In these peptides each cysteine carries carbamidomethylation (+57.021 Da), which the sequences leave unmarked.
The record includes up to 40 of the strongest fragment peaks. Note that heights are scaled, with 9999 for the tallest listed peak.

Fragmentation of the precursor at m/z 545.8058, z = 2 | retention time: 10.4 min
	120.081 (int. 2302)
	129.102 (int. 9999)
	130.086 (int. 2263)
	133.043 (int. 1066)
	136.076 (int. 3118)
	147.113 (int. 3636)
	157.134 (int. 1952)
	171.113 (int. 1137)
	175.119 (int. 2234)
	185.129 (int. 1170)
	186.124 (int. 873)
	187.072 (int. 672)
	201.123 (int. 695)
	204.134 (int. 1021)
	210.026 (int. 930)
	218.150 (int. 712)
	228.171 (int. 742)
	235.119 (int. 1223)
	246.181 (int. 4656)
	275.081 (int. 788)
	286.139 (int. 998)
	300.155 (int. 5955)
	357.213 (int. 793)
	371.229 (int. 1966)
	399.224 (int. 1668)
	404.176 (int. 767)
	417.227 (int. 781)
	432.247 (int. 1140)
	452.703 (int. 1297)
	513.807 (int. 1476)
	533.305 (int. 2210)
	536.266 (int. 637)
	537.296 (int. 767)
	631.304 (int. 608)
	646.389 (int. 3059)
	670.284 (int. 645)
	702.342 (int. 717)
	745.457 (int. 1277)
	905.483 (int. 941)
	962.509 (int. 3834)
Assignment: KGCVITISGR (99%)
Elemental formula: C45H83N15O14S
Calculated monoisotopic mass: 1089.5965 Da
Intensity explained: 22%
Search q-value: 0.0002
From protein: Cytosolic acyl coenzyme A thioester hydrolase (ACOT7, O00154)
Residues: 286-295
Organism: Homo sapiens
Precursor neutral mass: 1089.597 Da
Order not fixed by the main ion series: T6-G9
Ion assignments: 175.119 y1 | 533.305 y5 | 646.389 y6 | 745.457 y7 | 905.483 y8 | 962.509 y9 | 186.124 b2 | 537.296 precursor-NH3²⁺ | 133.043 imm. C(cam)

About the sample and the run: Derived from Homo sapiens. Sample details: material: oocyte (single cell); time: germinal vesicle stage; treatment: none (immature). Protease for the digest: trypsin. The instrument in this experiment was Q Exactive HF; ions were fragmented by HCD.